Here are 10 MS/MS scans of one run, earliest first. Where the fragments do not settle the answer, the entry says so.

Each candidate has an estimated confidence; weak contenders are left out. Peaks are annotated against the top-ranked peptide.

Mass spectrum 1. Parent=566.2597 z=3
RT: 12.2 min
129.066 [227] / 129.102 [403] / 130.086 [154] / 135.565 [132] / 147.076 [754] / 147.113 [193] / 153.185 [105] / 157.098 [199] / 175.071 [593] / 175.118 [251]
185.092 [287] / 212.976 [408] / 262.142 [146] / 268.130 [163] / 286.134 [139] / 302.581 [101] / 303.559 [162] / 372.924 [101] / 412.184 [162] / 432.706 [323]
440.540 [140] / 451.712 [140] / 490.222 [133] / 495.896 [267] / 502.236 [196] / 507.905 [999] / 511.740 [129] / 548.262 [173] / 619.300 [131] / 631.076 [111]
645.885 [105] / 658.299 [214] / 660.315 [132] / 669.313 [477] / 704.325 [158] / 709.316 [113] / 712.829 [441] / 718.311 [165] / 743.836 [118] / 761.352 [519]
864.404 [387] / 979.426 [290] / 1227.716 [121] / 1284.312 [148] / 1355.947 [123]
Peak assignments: {"147.113": "y_1 +K", "262.142": "y_2 +D", "864.404": "y_8", "432.706": "y_8^2+", "979.426": "y_9 +D", "490.222": "y_9^2+", "669.313": "y_13^2+", "712.829": "y_14^2+ +S", "761.352": "y_15^2+ +P", "507.905": "y_15^3+", "175.071": "b_2 +SS", "129.102": "y_1-H2O", "130.086": "y_1-NH3", "147.076": "a_2", "157.098": "int. SP-CO", "185.092": "int. SP"}
Assignment: SSPSTGSLDSGNESKDK at M+1
Confidence: 90%
Other candidates: none
Formula: C66H110N20O32; Intensity explained: 58%; From protein: Arf-GAP with coiled-coil, ANK repeat and PH domain-containing protein (ACAP2, A0AAA9TC46); Position in protein: 385-401; Order not shown by the fragments: T5-L8, S10-K15

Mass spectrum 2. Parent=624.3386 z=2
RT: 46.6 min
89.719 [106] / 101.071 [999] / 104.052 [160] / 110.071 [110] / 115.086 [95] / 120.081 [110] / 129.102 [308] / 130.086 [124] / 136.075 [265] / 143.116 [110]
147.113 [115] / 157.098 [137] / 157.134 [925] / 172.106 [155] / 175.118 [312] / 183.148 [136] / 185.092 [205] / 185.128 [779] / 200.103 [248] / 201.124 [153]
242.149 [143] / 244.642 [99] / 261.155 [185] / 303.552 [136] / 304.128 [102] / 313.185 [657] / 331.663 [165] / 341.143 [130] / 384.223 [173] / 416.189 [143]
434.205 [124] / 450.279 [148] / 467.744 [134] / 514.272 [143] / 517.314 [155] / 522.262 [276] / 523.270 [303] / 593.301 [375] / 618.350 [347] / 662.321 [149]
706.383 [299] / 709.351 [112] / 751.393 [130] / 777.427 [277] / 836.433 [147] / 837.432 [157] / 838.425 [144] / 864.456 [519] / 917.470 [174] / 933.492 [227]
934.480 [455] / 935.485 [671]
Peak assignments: {"147.113": "y_1 +K", "261.155": "y_3 +GG", "522.262": "y_5 +AW(+3.99)", "593.301": "y_6 +A", "706.383": "y_7 +L", "777.427": "y_8 +A", "864.456": "y_9 +S", "935.485": "y_10 +A", "185.128": "b_2 +AL", "313.185": "b_3 +Q", "384.223": "b_4 +A", "129.102": "y_1-H2O", "130.086": "y_1-NH3", "434.205": "y_4-NH3", "917.470": "y_10-H2O", "523.270": "y_11-H2O^2+", "157.134": "a_2", "172.106": "int. QA-CO", "200.103": "int. QA", "242.149": "int. LQ", "101.071": "immonium Q"}
Assignment: ALQASALAAW(+3.99)GGK
Confidence: 90%
Other candidates: none
Formula: C55H90N16O17; Intensity explained: 60%; From protein: Fructose-bisphosphate aldolase B (ALDOB, Q3T0S5); Position in protein: 305-317; Order not shown by the fragments: A1-L2, A9-W10

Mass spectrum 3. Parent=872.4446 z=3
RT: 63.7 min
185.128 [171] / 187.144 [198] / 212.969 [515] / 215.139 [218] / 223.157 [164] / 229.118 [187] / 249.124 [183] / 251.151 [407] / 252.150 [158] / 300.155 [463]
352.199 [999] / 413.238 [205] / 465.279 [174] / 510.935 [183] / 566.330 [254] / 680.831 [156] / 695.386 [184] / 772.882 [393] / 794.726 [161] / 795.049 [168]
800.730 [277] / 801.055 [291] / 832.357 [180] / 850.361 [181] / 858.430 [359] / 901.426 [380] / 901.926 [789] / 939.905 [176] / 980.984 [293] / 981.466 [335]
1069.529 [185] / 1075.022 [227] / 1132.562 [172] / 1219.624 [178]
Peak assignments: {"772.882": "y_14^2+", "980.984": "y_18^2+", "229.118": "b_2 +DL", "300.155": "b_3 +A", "413.238": "b_4 +I"}
Assignment: DLAIQLGMLDPAEKDEKGM(+15.99)PVTAR at M+1
Confidence: 55%
Other candidates: other - 45%

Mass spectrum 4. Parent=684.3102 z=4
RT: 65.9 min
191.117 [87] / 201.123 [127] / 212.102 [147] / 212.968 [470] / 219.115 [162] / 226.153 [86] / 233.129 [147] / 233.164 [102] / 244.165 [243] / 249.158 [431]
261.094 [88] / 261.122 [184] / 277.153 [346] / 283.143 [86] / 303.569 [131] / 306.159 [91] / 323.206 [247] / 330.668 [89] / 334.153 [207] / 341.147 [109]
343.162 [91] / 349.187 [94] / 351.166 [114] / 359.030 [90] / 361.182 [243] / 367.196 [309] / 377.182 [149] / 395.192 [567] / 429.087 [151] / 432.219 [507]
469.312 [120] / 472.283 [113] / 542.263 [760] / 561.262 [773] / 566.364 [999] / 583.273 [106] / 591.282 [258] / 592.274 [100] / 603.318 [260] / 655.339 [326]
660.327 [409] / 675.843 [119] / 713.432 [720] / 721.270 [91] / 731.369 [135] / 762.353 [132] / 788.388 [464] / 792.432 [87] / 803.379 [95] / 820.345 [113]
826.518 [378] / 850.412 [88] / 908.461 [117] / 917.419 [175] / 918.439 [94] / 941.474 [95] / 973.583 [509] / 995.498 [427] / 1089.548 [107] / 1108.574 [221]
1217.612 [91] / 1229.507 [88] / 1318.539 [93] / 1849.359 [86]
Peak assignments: {"361.182": "y_3 +GER", "432.219": "y_4 +A", "561.262": "y_5 +E", "660.327": "y_6 +V", "330.668": "y_6^2+", "731.369": "y_7 +A", "788.388": "y_8 +G", "277.153": "b_2 +IY", "249.158": "a_2", "377.182": "int. FAGT"}
Assignment: IYFAGTETATHWSGYMEGAVEAGER at M+1
Confidence: 90%
Other candidates: none
Formula: C121H173N31O40S; Intensity explained: 24%; From protein: Amine oxidase [flavin-containing] B (MAOB, P56560); Position in protein: 421-445; Order not shown by the fragments: I1-Y2, F3-E17, G23-R25

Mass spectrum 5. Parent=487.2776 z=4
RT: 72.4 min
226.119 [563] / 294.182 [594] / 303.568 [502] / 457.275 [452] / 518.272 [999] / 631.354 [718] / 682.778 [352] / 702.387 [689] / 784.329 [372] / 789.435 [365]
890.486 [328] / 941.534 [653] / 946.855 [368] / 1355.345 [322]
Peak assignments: {"294.182": "y_2 +FK", "518.272": "y_4 +SH", "631.354": "y_5 +I", "702.387": "y_6 +A", "789.435": "y_7 +S", "890.486": "y_8 +T", "941.534": "b_8", "226.119": "b_2-H2O"}
Assignment: DKLKVDELITSAISHFK at M+2
Confidence: 90%
Other candidates: none
Formula: C88H146N22O27; Intensity explained: 67%; From protein: Interferon-induced protein with tetratricopeptide repeats 5 (IFIT5, Q17QZ9); Position in protein: 312-328; Order not shown by the fragments: D1-L8, S14-H15, F16-K17

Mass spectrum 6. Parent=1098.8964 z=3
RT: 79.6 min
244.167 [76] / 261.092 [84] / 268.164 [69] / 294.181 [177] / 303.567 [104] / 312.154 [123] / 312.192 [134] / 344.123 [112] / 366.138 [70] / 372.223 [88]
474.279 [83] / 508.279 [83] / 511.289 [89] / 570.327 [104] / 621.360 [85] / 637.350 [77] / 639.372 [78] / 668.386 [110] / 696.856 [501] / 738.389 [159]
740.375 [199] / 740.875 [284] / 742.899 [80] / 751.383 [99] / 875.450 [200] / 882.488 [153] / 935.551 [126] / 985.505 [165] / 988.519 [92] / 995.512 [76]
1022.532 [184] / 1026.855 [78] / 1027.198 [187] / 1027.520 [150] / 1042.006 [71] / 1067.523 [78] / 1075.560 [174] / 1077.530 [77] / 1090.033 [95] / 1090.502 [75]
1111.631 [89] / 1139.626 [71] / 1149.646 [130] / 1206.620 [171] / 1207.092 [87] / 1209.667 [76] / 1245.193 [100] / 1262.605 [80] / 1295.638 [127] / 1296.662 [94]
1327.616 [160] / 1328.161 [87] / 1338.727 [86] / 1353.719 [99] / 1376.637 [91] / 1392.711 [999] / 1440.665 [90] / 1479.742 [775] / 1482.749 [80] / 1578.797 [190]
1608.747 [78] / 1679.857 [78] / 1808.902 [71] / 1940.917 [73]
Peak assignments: {"474.279": "y_3 +LWR", "637.350": "y_4 +Y", "738.389": "y_5 +T", "875.450": "y_6 +H", "988.519": "y_7 +I", "1075.560": "y_8 +S", "1295.638": "y_10 +GY", "1392.711": "y_11 +P", "696.856": "y_11^2+", "1479.742": "y_12 +S", "740.375": "y_12^2+", "1578.797": "y_13 +V", "1679.857": "y_14 +T", "1808.902": "y_15 +E", "1026.855": "y_27^3+", "312.154": "b_3 +DVP", "639.372": "b_6 +LTI", "882.488": "b_8 +KD", "1149.646": "b_11 +PAV", "1353.719": "b_13 +GF", "742.899": "b_14^2+ +M", "1482.749": "y_26-NH3^2+", "508.279": "b_5-H2O", "621.360": "b_6-H2O", "261.092": "int. ME", "268.164": "int. PAV", "294.181": "int. PLT-H2O", "312.192": "int. PLT", "740.875": "y_12^2+ 13C", "1027.198": "y_27^3+ 13C"}
Assignment: DVPLTIKDPAVGFMETVSPGYSIHTYLWR at M+2
Confidence: 99%
Other candidates: none
Formula: C153H230N36O43S; Intensity explained: 63%; From protein: Lysosomal acid glucosylceramidase (GBA1, Q2KHZ8); Position in protein: 506-534; Order not shown by the fragments: D1-V2, L4-I6, K7-D8, P9-V11, G12-F13, G20-Y21, L27-R29

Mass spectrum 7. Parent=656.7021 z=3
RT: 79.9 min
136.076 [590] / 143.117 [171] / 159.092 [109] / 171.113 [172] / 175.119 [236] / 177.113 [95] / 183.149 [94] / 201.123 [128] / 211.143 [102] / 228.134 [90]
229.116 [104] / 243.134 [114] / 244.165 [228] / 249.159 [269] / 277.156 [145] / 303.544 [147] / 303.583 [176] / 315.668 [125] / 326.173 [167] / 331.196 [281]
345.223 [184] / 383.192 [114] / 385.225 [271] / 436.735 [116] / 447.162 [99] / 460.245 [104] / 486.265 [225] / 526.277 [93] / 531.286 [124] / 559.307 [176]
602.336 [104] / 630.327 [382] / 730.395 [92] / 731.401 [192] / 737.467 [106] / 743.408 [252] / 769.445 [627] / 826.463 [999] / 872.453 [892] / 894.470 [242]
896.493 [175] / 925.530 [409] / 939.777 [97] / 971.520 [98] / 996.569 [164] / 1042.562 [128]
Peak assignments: {"244.165": "y_2 +PK", "331.196": "y_3 +S", "559.307": "y_5 +DI", "769.445": "y_7 +PL", "385.225": "y_7^2+", "826.463": "y_8 +G", "925.530": "y_9 +V", "996.569": "y_10 +A", "630.327": "b_5", "743.408": "b_6 +L", "872.453": "b_7 +E", "971.520": "b_8 +V", "1042.562": "b_9 +A", "143.117": "int. VA-CO", "171.113": "int. VA", "183.149": "int. PL-CO", "201.123": "int. IS", "211.143": "int. PL", "228.134": "int. AVG", "229.116": "int. EV", "243.134": "int. LE", "326.173": "int. PLD", "383.192": "int. GPLD"}
Assignment: M(+15.99)IQQLLEVAVGPLDISPK at M+1
Confidence: 99%
Other candidates: none
Formula: C88H151N21O27S; Intensity explained: 62%; From protein: NBAS subunit of NRZ tethering complex (NBAS, A0A3Q1MF39); Position in protein: 1795-1812; Order not shown by the fragments: M1-L5, P12-L13, D14-I15, P17-K18

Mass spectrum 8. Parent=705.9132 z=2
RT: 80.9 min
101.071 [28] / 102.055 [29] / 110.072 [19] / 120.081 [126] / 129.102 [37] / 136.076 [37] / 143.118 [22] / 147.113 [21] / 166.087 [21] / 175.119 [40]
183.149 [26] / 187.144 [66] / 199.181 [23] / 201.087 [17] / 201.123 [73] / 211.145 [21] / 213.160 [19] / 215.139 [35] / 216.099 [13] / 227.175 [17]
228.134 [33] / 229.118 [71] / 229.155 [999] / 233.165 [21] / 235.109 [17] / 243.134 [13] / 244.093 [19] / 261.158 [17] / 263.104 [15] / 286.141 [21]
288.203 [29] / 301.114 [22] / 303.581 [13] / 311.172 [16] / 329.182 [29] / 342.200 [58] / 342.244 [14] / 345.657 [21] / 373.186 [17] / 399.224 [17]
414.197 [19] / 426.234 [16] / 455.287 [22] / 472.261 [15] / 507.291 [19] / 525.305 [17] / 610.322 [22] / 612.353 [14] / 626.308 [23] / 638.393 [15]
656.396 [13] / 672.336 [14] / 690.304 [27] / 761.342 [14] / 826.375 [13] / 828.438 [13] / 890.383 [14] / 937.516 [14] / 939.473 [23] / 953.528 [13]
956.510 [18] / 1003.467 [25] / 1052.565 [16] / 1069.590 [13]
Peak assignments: {"229.155": "y_2 +PL", "228.134": "b_2 +VQ", "329.182": "b_3 +T", "656.396": "b_6 +LTL", "956.510": "b_9 +QDG", "1069.590": "b_10 +L", "211.145": "y_2-H2O", "311.172": "b_3-H2O", "525.305": "b_5-H2O", "638.393": "b_6-H2O", "939.473": "b_9-NH3", "1052.565": "b_10-NH3", "187.144": "int. TL-CO", "199.181": "int. LI-CO", "215.139": "int. TL", "216.099": "int. QD-CO", "227.175": "int. LI", "244.093": "int. QD", "286.141": "int. DGL", "301.114": "int. QDG", "399.224": "int. DGLI", "414.197": "int. LQDG", "101.071": "immonium Q"}
Assignment: VQTLTLQDGLIPL
Confidence: 99%
Other candidates: none
Formula: C64H111N15O20; Intensity explained: 58%; From protein: Methanethiol oxidase (SELENBP1, Q2KJ32); Position in protein: 239-251; Order not shown by the fragments: V1-Q2, L4-L6, Q7-G9, P12-L13

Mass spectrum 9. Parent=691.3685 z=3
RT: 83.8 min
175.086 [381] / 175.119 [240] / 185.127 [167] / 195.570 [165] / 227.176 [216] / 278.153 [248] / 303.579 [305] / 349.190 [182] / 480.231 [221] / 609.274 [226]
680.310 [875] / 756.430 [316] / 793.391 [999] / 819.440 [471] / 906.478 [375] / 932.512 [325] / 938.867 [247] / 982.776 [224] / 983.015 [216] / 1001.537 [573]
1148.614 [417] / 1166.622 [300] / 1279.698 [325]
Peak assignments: {"278.153": "y_2 +MK", "349.190": "y_3 +A", "480.231": "y_4 +M", "609.274": "y_5 +E", "680.310": "y_6 +A", "793.391": "y_7 +L", "906.478": "y_8 +L", "819.440": "b_7", "932.512": "b_8 +I", "1166.622": "b_10 +SF", "1279.698": "b_11 +L", "1001.537": "b_9-H2O", "1148.614": "b_10-H2O", "227.176": "a_2", "185.127": "int. LA"}
Assignment: (+27.99)-LLIEHQGISFLLAEMAMK
Confidence: 30%
Other candidates: other - 70%

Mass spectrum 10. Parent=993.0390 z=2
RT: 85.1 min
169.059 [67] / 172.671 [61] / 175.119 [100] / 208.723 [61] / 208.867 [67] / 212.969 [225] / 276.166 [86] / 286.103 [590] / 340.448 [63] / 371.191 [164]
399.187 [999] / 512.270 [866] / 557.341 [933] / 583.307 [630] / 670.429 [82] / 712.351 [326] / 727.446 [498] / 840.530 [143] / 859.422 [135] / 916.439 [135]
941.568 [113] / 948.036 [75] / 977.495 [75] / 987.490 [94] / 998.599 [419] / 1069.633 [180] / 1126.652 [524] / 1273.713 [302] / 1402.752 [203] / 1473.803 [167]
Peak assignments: {"175.119": "y_1 +R", "276.166": "y_2 +T", "557.341": "y_5 +PAL", "670.429": "y_6 +L", "727.446": "y_7 +G", "840.530": "y_8 +L", "941.568": "y_9 +T", "998.599": "y_10 +G", "1069.633": "y_11 +A", "1126.652": "y_12 +G", "1273.713": "y_13 +F", "1473.803": "y_15 +AE", "286.103": "b_2 +(+27.99)-EQ", "399.187": "b_3 +L", "512.270": "b_4 +L", "583.307": "b_5 +A", "712.351": "b_6 +E", "859.422": "b_7 +F", "916.439": "b_8 +G", "371.191": "a_3"}
Assignment: (+27.99)-EQLLAEFGAGTLGLPALTR
Confidence: 90%
Other candidates: none
Formula: C89H145N23O28; Intensity explained: 88%; From protein: Epiplakin 1 (EPPK1, A0A3Q1LMV9); Order not shown by the fragments: E1-Q2, P15-L17

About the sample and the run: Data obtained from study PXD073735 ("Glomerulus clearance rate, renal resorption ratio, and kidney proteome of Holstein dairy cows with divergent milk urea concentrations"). Sample: Bos taurus. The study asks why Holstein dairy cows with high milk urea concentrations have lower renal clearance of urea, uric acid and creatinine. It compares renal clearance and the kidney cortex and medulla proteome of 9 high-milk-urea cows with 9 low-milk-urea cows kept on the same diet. Conditions of this sample: strain: German Holstein; material: kidney cortex and medulla; medium: total mixed ration, 15% crude protein. Protease: trypsin. Instrument = Q Exactive HF.